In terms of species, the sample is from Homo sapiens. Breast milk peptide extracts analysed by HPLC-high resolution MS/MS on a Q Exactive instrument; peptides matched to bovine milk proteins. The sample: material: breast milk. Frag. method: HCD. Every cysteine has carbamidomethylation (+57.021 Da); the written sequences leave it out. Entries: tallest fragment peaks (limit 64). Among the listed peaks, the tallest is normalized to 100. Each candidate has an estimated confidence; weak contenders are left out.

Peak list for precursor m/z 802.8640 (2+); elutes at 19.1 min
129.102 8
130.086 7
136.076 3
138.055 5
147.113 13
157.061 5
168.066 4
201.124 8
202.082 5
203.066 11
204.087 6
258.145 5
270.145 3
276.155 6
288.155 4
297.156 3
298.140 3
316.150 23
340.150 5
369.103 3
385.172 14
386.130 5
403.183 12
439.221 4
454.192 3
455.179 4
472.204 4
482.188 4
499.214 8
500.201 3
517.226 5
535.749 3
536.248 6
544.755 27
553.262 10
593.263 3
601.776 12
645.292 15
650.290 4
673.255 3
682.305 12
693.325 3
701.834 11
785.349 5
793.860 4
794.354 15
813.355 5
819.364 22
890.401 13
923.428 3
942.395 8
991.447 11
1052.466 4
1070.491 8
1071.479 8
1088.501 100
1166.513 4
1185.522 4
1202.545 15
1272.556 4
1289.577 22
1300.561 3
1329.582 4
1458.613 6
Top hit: SDISNPTAHENYEK (99%)
Modifications: none | Calculated mass: 1603.7114 Da | Precursor error: +1.3 ppm | Share of listed intensity explained: 87% | Bonds covered: 12 of 13 | From protein: Alpha-S1-casein (CSN1S1, P47710) | Location: 165-178 | Protein's organism: Homo sapiens | Precursor neutral mass: 1603.713 Da | Residues the ladder does not order: S1-D2
Peak annotations: [(147.113, "y1 +K"), (276.155, "y2 +E"), (439.221, "y3 +Y"), (553.262, "y4 +N"), (682.305, "y5 +E"), (819.364, "y6 +H"), (890.401, "y7 +A"), (991.447, "y8 +T"), (1088.501, "y9 +P"), (544.755, "y9++"), (1202.545, "y10 +N"), (601.776, "y10++"), (1289.577, "y11 +S"), (645.292, "y11++"), (701.834, "y12++ +I"), (203.066, "b2 +SD"), (316.150, "b3 +I"), (403.183, "b4 +S"), (517.226, "b5 +N"), (923.428, "b9"), (1052.466, "b10 +E"), (1166.513, "b11 +N"), (1329.582, "b12 +Y"), (1458.613, "b13 +E"), (129.102, "y1-H2O"), (130.086, "y1-NH3"), (258.145, "y2-H2O"), (1070.491, "y9-H2O"), (1071.479, "y9-NH3"), (535.749, "y9-H2O++"), (1185.522, "y10-NH3"), (593.263, "y10-NH3++"), (1272.556, "y11-NH3"), (693.325, "y12-NH3++"), (298.140, "b3-H2O"), (385.172, "b4-H2O"), (499.214, "b5-H2O"), (500.201, "b5-NH3"), (288.155, "a3"), (793.860, "precursor-H2O++"), (794.354, "precursor-NH3++"), (201.124, "internal IS"), (202.082, "internal SN"), (270.145, "internal PTA"), (536.248, "internal PTAHE"), (650.290, "internal PTAHEN"), (136.076, "imm. Y")]